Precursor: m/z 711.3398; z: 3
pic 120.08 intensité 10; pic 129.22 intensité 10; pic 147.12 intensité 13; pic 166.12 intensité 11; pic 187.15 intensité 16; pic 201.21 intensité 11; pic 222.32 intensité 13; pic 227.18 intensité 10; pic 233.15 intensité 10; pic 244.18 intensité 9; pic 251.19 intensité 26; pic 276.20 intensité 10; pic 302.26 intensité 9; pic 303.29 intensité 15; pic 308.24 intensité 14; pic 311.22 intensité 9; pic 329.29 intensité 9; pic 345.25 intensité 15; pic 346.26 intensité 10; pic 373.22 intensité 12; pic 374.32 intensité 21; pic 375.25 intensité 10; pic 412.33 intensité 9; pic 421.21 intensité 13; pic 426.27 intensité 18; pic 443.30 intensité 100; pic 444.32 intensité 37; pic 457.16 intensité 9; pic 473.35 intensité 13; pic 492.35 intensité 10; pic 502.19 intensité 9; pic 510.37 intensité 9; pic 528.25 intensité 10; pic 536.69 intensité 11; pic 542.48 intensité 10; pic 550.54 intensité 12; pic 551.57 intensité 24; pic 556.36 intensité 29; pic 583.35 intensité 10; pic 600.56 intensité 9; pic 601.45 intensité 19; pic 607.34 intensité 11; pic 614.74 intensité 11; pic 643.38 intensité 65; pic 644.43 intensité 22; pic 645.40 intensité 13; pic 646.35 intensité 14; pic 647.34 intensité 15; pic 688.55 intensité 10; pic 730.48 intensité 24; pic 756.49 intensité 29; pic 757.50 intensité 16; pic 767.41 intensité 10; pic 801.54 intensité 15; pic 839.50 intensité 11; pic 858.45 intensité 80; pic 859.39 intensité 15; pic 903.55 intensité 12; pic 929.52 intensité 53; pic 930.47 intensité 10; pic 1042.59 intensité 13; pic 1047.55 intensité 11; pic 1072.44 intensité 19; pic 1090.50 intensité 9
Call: VSDAASNDNESLAGAEQVAGVK, probability 99%
Mods: none
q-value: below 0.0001
Observed mass: 2130.998 Da
Fragment assignments: 147.12: y1 +K, 303.29: y3 +GV, 374.32: y4 +A, 473.35: y5 +V, 601.45: y6 +Q, 730.48: y7 +E, 801.54: y8 +A, 858.45: y9 +G, 929.52: y10 +A, 1042.59: y11 +L, 187.15: b2 +VS, 302.26: b3 +D, 373.22: b4 +A, 1090.50: b11, 426.27: b5-18, 1072.44: b11-18, 345.25: a4, 859.39: y9 13C, 930.47: y10 13C

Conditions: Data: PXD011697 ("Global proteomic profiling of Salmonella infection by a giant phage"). Experimental condition: organism: Salmonella enterica serovar Typhimurium; material: cells; medium: M9CA medium with glucose. Proteins were digested with trypsin. Data were collected on Orbitrap Fusion Lumos. Low-resolution MS/MS; allow 0.5 m/z on fragment masses.